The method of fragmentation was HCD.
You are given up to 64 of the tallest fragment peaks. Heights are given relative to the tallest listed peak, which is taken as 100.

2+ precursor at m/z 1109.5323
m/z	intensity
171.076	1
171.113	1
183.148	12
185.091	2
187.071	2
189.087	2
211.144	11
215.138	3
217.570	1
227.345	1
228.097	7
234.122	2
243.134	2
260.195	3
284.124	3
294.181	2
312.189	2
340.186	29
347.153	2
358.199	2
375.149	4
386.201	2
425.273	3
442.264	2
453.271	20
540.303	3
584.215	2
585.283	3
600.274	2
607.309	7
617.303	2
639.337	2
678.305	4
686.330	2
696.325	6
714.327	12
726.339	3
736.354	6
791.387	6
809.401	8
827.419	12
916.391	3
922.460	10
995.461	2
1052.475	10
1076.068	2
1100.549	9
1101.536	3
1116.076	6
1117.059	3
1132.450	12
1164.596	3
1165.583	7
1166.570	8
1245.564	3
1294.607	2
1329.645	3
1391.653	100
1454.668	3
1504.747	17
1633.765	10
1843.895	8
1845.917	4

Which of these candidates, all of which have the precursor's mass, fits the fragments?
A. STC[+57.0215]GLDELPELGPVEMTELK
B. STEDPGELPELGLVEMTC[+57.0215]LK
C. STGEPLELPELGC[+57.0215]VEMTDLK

The answer is C.

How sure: 0.99
Marked peaks:
| m/z | ion |
|---|---|
| 171.076 | b2-H2O |
| 171.113 | LG internal |
| 183.148 | PL-CO internal |
| 187.071 | GE internal |
| 189.087 | b2 |
| 211.144 | PL internal |
| 215.138 | LE-CO internal |
| 228.097 | b3-H2O |
| 243.134 | LE internal |
| 260.195 | y2 |
| 284.124 | GEP internal |
| 340.186 | EPL internal |
| 347.153 | a4 |
| 358.199 | y3-NH3 |
| 375.149 | b4 |
| 453.271 | PLEL internal |
| 585.283 | b6 |
| 607.309 | y5 |
| 686.330 | a7 |
| 696.325 | y12++ |
| 714.327 | b7 |
| 736.354 | y6 |
| 809.401 | b8-H2O |
| 827.419 | b8 |
| 922.460 | y16++ |
| 995.461 | y8 |
| 1052.475 | y9 |
| 1100.549 | p-H2O++ |
| 1294.607 | y11 |
| 1391.653 | y12 |
| 1504.747 | y13 |
| 1633.765 | y14 |
| 1843.895 | y16 |